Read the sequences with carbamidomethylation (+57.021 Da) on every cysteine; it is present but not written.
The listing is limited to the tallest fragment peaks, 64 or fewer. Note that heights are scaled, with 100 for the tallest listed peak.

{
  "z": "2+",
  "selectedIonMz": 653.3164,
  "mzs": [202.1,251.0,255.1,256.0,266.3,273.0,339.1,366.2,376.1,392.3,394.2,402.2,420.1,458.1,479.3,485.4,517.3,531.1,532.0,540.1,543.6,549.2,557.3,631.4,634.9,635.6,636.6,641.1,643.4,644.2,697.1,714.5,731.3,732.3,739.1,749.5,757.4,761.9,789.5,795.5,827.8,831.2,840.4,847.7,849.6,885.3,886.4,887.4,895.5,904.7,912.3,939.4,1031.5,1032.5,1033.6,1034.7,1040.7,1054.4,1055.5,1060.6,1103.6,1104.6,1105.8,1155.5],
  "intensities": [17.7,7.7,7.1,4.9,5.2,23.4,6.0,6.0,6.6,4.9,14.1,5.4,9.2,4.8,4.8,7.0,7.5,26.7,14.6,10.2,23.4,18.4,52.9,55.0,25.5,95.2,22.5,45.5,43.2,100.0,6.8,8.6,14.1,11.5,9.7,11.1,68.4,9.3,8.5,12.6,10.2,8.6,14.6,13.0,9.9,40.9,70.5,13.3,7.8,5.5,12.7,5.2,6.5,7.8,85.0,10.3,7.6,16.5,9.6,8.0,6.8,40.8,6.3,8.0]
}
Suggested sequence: NSAFESLYQDK(+4.03), 99%
Modifications: a SILAC label on K11; Molecular formula: C57H80[2H]4N14O21; Calculated mass: 1304.6187 Da; Intensity explained: 48%; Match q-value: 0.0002; Source protein: U5 small nuclear ribonucleoprotein 200 kDa helicase (SNRNP200, O75643); Location: 1314-1324; Organism: Homo sapiens; Residues the ladder does not order: N1-S2, S6-L7
Peak identities: {"202.1": "b(2)", "255.1": "b(3)-H2O", "266.3": "y(2)", "273.0": "b(3)", "376.1": "y(3)-H2O", "392.3": "a(4)", "394.2": "y(3)", "402.2": "b(4)-H2O", "420.1": "b(4)", "517.3": "y(8)++", "549.2": "b(5)", "557.3": "y(4)", "644.2": "parent-H2O++", "731.3": "b(7)-H2O", "757.4": "y(6)", "886.4": "y(7)", "887.4": "y(7) isotope", "895.5": "b(8)-NH3", "912.3": "b(8)", "1033.6": "y(8)", "1034.7": "y(8) isotope", "1104.6": "y(9)", "1155.5": "b(10)"}

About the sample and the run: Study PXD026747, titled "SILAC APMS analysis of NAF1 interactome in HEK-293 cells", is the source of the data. Taxon: Homo sapiens. SILAC (light/medium/heavy) GFP-Trap IP, SDS-PAGE, ten gel slices, in-gel trypsin digestion, nanoLC on LTQ Orbitrap Elite, CID in ion trap. Recorded for this sample: strain: Flp-In T-REx 293; material: cells; time: 3 h induction. The proteins were cleaved with trypsin. Measurements were performed with LTQ Orbitrap Elite as the instrument. Expect fragment mass errors of up to 0.5 m/z.